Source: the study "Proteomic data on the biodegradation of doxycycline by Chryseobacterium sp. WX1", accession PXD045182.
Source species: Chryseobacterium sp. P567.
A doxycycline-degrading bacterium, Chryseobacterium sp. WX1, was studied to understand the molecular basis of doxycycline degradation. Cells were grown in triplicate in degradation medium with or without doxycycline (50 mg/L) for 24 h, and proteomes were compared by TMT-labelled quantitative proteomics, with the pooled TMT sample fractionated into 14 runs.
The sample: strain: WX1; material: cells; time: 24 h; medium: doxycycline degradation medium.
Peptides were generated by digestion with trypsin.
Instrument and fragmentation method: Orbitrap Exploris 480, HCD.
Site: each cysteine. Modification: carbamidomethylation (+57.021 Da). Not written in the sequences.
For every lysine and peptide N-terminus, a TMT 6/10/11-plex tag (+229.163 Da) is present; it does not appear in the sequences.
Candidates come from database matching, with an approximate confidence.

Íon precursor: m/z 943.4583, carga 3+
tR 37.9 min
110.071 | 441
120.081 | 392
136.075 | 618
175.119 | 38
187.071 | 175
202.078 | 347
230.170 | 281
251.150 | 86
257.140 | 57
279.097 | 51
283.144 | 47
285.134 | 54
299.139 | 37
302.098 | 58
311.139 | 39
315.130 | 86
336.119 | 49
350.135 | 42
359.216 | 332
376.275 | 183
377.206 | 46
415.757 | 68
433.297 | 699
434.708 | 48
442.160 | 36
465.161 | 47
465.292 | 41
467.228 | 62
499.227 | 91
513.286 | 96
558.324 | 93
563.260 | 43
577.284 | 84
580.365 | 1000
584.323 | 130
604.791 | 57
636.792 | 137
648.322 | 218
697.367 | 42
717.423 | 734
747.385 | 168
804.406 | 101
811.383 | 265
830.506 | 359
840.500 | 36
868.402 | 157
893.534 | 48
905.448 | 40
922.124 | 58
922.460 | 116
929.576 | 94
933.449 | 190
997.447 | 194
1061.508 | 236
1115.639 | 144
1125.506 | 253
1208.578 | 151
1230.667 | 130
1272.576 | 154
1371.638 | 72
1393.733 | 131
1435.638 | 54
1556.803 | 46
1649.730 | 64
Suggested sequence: M(+15.99)AEAYGEQFYYDGEVLHFGK
Certainty: near certain
Molecular formula: C125[13C]8H188N26[15N]2O38S | Matched intensity: 91% | Cleavages seen: 17 of 19 | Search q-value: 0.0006 | Order not fixed by the main ion series: A2-E3, G13-E14
Assigned peaks:
imm H	110.071
imm F	120.081
imm Y	136.075
internal-GE	187.071
tag ion	230.170
internal-LH	251.150
internal-HF-CO	257.140
internal-YD	279.097
internal-FY-CO	283.144
internal-HF	285.134
internal-DGE	302.098
internal-FY	311.139
internal-GEQ	315.130
internal-YDG	336.119
internal-YGE	350.135
y4++	359.216
y1	376.275
b1	377.206
y5++	415.757
y2	433.297
internal-YYD	442.160
internal-YDGE	465.161
y6++	465.292
b3-CH4SO	513.286
y8++	558.324
b3	577.284
y3	580.365
b4-CH4SO	584.323
b4	648.322
y10++	697.367
y4	717.423
b5-CH4SO	747.385
b6-CH4SO	804.406
b5	811.383
y5	830.506
b6	868.402
prec-CH4SO+++	922.124
prec-CH4SO+++ isotope	922.460
y6	929.576
b7-CH4SO	933.449
b7	997.447
b8-CH4SO	1061.508
y8	1115.639
b8	1125.506
b9-CH4SO	1208.578
y9	1230.667
b9	1272.576
b10-CH4SO	1371.638
y10	1393.733
b10	1435.638
y11	1556.803
b12-CH4SO	1649.730